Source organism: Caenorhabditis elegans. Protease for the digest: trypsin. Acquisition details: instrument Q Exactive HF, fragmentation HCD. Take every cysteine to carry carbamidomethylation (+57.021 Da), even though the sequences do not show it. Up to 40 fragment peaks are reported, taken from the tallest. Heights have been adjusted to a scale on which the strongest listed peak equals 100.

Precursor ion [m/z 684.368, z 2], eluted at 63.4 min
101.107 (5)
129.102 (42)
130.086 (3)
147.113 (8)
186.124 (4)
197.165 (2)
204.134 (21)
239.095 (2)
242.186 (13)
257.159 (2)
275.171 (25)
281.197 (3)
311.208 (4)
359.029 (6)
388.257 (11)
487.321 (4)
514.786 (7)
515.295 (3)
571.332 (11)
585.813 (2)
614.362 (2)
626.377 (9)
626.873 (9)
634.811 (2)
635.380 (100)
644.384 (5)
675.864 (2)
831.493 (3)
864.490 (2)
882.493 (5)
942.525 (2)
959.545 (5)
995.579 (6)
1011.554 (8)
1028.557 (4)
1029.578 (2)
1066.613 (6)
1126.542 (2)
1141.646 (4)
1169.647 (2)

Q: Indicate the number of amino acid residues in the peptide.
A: Number of residues: 12.

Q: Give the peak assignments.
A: 147.113 y1+ +K, 204.134 y2+ +G, 275.171 y3+ +A, 388.257 y4+ +I, 487.321 y5+ +V, 831.493 y8+ +SEK, 959.545 y9+ +Q, 1126.542 y10+ +S(+79.97), 242.186 b2+ +KI, 129.102 y1-H2O+, 130.086 y1-NH3+, 186.124 y2-H2O+, 257.159 y3-H2O+, 942.525 y9-NH3+, 1028.557 y10-H3PO4+, 514.786 y10-H3PO4++, 1141.646 y11-H3PO4+, 571.332 y11-H3PO4++, 311.208 b3-H3PO4+, 882.493 b8-H3PO4+, 995.579 b9-H3PO4+, 1066.613 b10-H3PO4+, 101.107 a1+, 635.380 prec-H3PO4++, 675.864 prec-NH3++

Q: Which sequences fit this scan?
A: KIS(+79.97)QSEKVIAGK
Assignment confidence: 99%

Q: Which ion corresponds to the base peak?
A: The peak at m/z 635.380 belongs to prec-H3PO4++, i.e. the whole peptide after loss of phosphoric acid.

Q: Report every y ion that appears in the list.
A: y1, y2, y3, y4, y5, y8, y9 and y10.